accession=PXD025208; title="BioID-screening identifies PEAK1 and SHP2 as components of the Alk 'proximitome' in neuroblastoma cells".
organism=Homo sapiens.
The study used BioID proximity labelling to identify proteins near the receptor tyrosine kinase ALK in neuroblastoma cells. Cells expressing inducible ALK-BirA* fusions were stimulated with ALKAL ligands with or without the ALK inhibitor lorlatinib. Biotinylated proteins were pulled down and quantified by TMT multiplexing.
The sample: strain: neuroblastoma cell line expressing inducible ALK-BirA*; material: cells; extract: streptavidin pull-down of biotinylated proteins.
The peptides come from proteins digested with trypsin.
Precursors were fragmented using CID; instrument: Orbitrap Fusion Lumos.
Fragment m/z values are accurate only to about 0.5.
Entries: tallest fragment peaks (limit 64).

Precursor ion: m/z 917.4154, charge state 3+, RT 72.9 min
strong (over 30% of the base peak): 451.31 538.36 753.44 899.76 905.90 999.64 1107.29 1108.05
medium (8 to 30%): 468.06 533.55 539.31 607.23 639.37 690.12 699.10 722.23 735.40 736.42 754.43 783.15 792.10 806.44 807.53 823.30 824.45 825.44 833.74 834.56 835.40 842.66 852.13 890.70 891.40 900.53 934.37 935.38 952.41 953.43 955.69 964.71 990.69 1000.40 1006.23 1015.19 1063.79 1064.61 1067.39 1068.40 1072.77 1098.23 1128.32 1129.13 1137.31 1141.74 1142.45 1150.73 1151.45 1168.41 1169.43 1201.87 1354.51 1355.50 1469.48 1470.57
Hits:
* NDTFEDTEDTWDSELQANTSK(tmtpro): confident
Elemental formula: C109[13C]7H173N27[15N]2O48
Monoisotopic mass: 2749.2163 Da
Mass error: +2.9 ppm
Intensity explained: 57%
Bond coverage: 14 of 20
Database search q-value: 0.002
Taxon: Homo sapiens
Neutral mass: 2749.224 Da
Order taken from the database: N1-F4, E8-D9, S13-E14, L15-Q16
Fragment matches: 1107.29 b19^2 | 538.36 y2 | 451.31 y1 | 899.76 b15^2 or y13^2 | 999.64 b17^2 | 753.44 y4 | 792.10 y11^2 | 824.45 y5 | 952.41 b8 or y6 | 639.37 y3 | 699.10 y10^2 | 842.66 y12^2 | 1168.41 b10 | 1067.39 b9 | 1354.51 b11 | 1355.50 b11 M+1 | 735.40 b12^2 or y4-H2O | 1072.77 y16^2 | 1150.73 b20^2 | 539.31 y2 M+1 | 806.44 y5-H2O | 1169.43 b10 M+1 | 825.44 y5 M+1 | 1068.40 b9 M+1 | 722.23 b6 | 823.30 b7 | 607.23 b5 | 533.55 y7^2 | 964.71 y14^2 | 754.43 y4 M+1 | 934.37 b8-H2O | 1137.31 y17^2 | 1015.19 y15^2 | 1470.57 b12 M+1 | 1469.48 b12